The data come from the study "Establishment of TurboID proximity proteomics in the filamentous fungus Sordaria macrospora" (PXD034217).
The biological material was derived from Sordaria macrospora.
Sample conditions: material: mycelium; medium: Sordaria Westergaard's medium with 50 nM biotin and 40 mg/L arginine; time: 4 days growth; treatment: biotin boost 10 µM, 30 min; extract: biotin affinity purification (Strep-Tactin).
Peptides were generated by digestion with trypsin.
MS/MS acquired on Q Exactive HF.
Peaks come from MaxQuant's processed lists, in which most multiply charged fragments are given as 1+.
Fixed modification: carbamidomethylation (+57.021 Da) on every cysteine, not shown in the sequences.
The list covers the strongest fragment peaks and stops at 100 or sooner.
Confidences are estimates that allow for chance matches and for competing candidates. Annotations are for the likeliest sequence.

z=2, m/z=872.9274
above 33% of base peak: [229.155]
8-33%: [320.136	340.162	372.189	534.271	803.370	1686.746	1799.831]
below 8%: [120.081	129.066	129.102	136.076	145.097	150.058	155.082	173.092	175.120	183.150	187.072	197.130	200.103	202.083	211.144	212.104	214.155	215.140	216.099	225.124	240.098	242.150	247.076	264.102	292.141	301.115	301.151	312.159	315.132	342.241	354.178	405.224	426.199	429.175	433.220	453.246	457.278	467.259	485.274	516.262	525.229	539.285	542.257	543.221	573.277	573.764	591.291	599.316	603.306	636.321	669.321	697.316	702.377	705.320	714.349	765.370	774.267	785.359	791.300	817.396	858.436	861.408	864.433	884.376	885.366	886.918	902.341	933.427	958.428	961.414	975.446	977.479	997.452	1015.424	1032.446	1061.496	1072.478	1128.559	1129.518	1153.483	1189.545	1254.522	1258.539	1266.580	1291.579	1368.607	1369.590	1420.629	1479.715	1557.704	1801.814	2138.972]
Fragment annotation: 229.155 y2+ | 342.241 y3+ | 173.092 b2+ | 301.151 b3+ | 372.189 b4+ | 485.274 b5+ | 599.316 b6+ | 714.349 b7+ | 861.408 b8+ | 211.144 y2-H2O+ | 1129.518 y10-NH3+ | 155.082 b2-H2O+ | 354.178 b4-H2O+ | 467.259 b5-H2O+ | 697.316 b7-NH3+ | 958.428 b9-NH3+ | 1072.478 b10-NH3+ | 1258.539 b12-NH3+ | 145.097 a2+ | 457.278 a5+ | 187.072 int. GE | 200.103 int. AQ | 214.155 int. QL-CO | 242.150 int. QL | 301.115 int. NGE | 315.132 int. GEQ | 429.175 int. NGEQ | 120.081 immonium F
Ranking:
  TAQAINDFNNGEQLPL	secure
PTMs: none | Monoisotopic mass: 1743.8428 Da | Error: -1.4 ppm | Bond coverage: 9 of 15 | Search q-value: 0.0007 | Neutral mass: 1743.840 Da | Peptide ends: one end was not made by the enzyme | Stretches of unproven order: T1-A2, N9-Q13, P15-L16